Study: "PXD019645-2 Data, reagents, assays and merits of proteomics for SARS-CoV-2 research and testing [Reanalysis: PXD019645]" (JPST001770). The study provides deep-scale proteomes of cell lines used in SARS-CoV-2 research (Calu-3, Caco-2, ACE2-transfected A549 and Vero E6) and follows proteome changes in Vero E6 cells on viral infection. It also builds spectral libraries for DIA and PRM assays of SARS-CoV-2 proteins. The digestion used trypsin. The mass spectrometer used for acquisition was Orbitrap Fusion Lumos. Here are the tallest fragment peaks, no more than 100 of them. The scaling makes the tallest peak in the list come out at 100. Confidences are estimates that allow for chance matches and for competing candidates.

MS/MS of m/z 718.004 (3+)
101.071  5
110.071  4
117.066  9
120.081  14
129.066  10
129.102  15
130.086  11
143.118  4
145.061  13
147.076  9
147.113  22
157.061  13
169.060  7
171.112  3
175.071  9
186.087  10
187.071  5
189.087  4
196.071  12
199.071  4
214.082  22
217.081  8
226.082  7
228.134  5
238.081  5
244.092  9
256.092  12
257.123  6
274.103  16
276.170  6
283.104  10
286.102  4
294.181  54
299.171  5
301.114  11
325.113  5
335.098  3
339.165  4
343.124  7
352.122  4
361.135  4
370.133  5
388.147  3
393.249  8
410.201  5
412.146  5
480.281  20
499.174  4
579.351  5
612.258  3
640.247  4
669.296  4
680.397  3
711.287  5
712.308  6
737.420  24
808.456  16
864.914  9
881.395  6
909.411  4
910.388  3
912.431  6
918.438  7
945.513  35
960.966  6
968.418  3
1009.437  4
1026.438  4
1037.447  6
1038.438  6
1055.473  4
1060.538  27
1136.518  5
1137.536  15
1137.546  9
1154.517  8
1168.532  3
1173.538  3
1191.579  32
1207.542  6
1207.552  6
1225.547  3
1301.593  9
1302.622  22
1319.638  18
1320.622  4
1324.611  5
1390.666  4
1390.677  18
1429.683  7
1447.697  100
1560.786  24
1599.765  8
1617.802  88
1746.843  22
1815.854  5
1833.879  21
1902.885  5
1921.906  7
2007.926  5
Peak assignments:
ion	m/z
y(1)	147.11
y(2)	294.18
y(3)	393.25
y(4)	480.28
y(5)	579.35
y(6)	680.40
y(7)	737.42
y(8)	808.46
y(9)	945.51
y(10)	1060.54
y(11)	1191.58
y(12)	1319.64
y(13)	1390.68
y(14)	1447.70
y(15)	1560.79
y(16)	1617.80
y(17)	1746.84
y(18)	1833.88
y(19)^2	960.97
y(20)	2007.93
b(2)	145.06
y(1)-H2O	129.10
y(1)-NH3	130.09
y(2)-H2O	276.17
y(12)-NH3	1302.62
y(14)-H2O	1429.68
y(17)-H2O^2	864.91
y(18)-H2O	1815.85
y(19)-H2O	1902.89
b(3)-H2O	214.08
b(4)-H2O	301.11
b(5)-H2O	388.15
a(2)	117.07
int(GA)	129.07
int(GL-CO)	143.12
int(SS-CO)	147.08
int(SS-H2O)	157.06
int(EG-H2O)	169.06
int(GL)	171.11
int(SS)	175.07
int(EG)	187.07
int(SE-CO)	189.09
int(SE-H2O)	199.07
int(SE)	217.08
int(GLG)	228.13
int(SEG-H2O)	256.09
int(GAQ)	257.12
int(SEG)	274.10
int(GLGA)	299.17
int(SSEG)	361.14
imm. Q	101.07
imm. H	110.07
imm. F	120.08
Plausible peptides: {"GSSSSEGLGAQMDHAGTVSVFK": 0.99}
Modifications: none
Chemical formula: C89H142N26O34S
Calculated mass: 2150.9902 Da
Share of listed intensity explained: 76%
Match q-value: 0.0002